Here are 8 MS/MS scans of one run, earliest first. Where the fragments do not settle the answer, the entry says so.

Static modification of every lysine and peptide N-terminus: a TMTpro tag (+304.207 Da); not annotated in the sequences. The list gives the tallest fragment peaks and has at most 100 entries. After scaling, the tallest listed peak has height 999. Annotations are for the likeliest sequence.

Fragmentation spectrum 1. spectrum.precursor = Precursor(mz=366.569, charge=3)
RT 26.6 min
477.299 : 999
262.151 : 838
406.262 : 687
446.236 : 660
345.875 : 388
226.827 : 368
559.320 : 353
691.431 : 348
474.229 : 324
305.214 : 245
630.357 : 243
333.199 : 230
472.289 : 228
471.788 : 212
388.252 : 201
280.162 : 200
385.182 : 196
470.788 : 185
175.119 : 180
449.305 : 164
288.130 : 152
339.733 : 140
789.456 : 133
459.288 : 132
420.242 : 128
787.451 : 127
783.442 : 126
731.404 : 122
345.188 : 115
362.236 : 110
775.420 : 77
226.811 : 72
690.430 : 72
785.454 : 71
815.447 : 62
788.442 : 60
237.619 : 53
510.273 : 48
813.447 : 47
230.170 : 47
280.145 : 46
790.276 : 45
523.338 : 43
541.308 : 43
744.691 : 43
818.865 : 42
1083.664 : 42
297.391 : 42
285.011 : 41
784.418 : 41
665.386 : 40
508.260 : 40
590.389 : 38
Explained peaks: no ion series assigned
Best candidate: no reliable match
Measured neutral mass: 1096.685 Da

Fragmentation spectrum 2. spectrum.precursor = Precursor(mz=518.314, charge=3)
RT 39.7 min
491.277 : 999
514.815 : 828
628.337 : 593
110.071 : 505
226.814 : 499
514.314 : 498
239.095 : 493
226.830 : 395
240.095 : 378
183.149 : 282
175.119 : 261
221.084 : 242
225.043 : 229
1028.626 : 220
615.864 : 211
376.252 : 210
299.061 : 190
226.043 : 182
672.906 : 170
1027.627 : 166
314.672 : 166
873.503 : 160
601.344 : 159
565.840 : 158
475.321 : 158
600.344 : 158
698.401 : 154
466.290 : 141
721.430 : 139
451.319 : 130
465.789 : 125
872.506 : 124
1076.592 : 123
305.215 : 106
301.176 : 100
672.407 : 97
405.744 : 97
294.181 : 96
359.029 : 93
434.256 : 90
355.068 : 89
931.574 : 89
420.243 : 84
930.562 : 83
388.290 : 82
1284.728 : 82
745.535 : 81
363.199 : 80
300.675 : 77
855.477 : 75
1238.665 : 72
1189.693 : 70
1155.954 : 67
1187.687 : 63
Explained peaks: no ion series assigned
Best candidate: unassigned
Measured neutral mass: 1551.920 Da

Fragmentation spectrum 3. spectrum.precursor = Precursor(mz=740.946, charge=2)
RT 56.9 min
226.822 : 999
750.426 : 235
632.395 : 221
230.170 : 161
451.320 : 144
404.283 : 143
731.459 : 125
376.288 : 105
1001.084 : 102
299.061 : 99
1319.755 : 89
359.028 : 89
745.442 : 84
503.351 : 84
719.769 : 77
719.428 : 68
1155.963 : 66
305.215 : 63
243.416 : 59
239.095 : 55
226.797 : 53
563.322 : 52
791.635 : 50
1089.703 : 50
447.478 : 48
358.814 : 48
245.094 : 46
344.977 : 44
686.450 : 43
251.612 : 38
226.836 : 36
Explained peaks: y1 +K = 451.320; y4 +PSD = 750.426; b1 +V = 404.283; b2 +V = 503.351; b3 +E = 632.395; b4 +V = 731.459; a1 = 376.288; cleaved tag = 305.215
Best candidate: VVEVPSDK
Reliability: moderate
Other candidates: nothing close
Measured neutral mass: 1479.877 Da

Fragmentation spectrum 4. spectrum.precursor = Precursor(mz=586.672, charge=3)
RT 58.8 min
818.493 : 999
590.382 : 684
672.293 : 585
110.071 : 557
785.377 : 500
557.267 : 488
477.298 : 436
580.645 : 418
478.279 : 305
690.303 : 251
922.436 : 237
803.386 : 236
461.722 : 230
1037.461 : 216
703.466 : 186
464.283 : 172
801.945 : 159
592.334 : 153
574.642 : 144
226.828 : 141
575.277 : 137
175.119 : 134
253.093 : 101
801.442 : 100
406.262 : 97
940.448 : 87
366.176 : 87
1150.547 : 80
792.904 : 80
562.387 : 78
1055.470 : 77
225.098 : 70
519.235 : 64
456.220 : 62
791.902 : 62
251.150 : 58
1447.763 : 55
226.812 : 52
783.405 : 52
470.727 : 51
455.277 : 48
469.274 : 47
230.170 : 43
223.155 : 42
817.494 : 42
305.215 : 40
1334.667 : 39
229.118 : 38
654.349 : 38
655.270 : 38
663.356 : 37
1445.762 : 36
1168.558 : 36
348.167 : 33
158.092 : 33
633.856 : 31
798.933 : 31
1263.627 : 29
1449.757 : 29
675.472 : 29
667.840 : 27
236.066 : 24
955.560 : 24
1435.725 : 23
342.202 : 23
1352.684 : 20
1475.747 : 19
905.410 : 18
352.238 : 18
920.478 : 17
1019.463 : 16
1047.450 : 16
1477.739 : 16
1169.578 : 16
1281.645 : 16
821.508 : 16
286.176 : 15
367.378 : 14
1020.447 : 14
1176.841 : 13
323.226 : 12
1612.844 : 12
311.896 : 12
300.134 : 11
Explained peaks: no ion series assigned
Best candidate: unknown
Measured neutral mass: 1756.994 Da

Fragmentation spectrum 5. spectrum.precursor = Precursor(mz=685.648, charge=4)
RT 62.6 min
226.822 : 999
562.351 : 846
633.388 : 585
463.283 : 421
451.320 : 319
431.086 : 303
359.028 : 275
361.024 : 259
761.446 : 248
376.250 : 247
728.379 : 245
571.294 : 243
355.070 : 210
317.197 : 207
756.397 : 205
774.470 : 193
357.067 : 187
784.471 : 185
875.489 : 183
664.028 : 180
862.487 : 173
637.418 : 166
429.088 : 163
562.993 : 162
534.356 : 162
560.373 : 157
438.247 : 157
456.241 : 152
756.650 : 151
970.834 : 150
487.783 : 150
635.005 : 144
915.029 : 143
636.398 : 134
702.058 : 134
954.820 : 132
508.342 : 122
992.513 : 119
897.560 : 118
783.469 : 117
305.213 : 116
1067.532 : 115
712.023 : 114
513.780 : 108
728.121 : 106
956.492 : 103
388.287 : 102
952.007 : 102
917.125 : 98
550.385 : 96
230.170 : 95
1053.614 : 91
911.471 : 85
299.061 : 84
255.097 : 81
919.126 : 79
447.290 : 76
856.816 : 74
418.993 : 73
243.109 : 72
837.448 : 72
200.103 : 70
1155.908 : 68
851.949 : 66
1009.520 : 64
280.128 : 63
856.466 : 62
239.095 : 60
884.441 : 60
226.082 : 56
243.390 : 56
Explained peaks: no ion series assigned
Best candidate: none found
Measured neutral mass: 2738.563 Da

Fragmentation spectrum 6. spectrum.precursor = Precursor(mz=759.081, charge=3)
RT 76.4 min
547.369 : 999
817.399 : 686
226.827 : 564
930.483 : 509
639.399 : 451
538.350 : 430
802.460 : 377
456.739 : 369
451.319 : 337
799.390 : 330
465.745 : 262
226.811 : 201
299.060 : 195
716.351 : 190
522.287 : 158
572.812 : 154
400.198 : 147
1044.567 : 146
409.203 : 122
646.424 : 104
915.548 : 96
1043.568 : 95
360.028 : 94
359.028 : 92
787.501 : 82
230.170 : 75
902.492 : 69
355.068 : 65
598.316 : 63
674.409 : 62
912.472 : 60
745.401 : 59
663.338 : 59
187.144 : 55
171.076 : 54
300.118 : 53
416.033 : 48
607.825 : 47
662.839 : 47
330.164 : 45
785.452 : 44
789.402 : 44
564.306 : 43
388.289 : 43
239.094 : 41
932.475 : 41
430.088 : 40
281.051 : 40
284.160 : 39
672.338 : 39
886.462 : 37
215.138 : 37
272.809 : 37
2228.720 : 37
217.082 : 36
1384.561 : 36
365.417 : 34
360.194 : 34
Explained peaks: no ion series assigned
Best candidate: no peptide assigned
Measured neutral mass: 2274.221 Da

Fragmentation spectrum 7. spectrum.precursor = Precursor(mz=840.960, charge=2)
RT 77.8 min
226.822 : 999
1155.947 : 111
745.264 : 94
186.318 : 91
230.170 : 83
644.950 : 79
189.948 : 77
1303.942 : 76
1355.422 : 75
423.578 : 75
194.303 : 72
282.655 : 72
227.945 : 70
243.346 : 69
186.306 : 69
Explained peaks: no ion series assigned
Best candidate: unassigned
Measured neutral mass: 1679.905 Da

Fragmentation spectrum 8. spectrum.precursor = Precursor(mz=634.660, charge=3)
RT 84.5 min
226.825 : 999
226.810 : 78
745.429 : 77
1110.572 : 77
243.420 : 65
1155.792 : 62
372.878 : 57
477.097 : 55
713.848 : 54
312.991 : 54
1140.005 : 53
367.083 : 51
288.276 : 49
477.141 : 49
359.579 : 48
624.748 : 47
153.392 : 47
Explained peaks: no ion series assigned
Best candidate: no reliable match
Measured neutral mass: 1900.958 Da

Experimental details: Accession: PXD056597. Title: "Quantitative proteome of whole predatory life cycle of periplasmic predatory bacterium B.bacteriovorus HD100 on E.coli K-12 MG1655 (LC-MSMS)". The biological material was derived from Bdellovibrio bacteriovorus HD100. Sample conditions: strain: HD100 and K-12 MG1655; material: cell pellet; genotype: wild type; medium: Ca/HEPES buffer. The peptides result from digestion with trypsin. Instrument used: Orbitrap Fusion Lumos.